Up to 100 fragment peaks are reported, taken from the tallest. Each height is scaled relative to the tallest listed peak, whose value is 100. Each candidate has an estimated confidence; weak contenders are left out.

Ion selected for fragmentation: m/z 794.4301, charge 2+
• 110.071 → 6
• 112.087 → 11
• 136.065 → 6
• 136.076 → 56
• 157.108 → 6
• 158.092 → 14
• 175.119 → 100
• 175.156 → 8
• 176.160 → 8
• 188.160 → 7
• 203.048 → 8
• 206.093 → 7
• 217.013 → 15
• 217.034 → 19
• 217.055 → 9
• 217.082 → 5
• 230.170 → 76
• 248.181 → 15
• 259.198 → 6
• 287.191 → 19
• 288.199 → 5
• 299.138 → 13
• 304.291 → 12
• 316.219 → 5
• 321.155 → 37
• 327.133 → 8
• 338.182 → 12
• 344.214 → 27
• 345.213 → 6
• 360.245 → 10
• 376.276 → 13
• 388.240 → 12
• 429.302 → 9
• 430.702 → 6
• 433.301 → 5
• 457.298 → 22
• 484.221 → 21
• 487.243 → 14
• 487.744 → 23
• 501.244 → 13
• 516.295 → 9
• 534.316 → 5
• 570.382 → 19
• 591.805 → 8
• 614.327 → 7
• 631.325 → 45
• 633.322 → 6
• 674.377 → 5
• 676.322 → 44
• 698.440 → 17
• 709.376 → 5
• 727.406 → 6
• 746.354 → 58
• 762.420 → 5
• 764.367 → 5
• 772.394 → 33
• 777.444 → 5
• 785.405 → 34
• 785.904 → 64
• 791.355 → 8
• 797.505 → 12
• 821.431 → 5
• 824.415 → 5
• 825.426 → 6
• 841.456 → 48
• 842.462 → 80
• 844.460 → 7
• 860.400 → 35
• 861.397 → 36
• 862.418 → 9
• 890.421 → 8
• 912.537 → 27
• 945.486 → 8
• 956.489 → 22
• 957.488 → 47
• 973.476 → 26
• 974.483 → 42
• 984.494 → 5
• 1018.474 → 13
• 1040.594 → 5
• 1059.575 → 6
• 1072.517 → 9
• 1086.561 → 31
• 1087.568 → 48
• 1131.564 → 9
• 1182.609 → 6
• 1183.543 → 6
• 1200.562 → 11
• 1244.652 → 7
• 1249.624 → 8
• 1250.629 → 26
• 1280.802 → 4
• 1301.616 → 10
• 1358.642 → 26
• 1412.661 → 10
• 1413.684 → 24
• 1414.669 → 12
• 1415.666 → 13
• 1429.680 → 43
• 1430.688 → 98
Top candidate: [TMT6plex]-NLLQVDQNC[Carbamidomethyl]VR - almost certain
Precursor error: +3.5 ppm
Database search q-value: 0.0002
Protein match: Similar to UV radiation resistance associated, isoform CRA_d (Uvrag, A6I6F4)
Order taken from the database: N8-V10
Fragment ions: 175.119: y1 | 230.170: intact tag | 676.322: y5 | 912.537: b6 | 344.214: b1 | 457.298: b2 | 570.382: b3 | 698.440: b4 | 158.092: y1-NH3 | 1018.474: y8 | 797.505: b5 | 112.087: immonium R-NH3 | 1131.564: y9 | 429.302: a2 | 890.421: y7 | 791.355: y6 | 1244.652: y10 | 157.108: y1-H2O | 316.219: a1 | 1040.594: b7
Apparently also in the isolation window: [TMT6plex]-GTQDDNLLYYR (2+), giving 338.182: y2 | 388.240: b2 | 501.244: y3 | 614.327: y4 | 631.325: b4 | 746.354: b5 | 841.456: y6 | 860.400: b6 | 956.489: y7 | 973.476: b7 | 1086.561: b8 | 1249.624: b9

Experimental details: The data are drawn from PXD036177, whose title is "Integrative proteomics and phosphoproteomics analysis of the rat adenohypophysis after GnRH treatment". The sample comes from Rattus norvegicus. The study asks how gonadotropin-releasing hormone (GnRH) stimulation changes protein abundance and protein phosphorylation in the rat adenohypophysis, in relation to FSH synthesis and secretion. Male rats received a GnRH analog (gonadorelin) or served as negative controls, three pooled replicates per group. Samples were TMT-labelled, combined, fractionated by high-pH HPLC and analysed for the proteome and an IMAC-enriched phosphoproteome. Proteolytic enzyme: trypsin. Tandem mass spectra were obtained on Q Exactive HF by means of HCD fragmentation.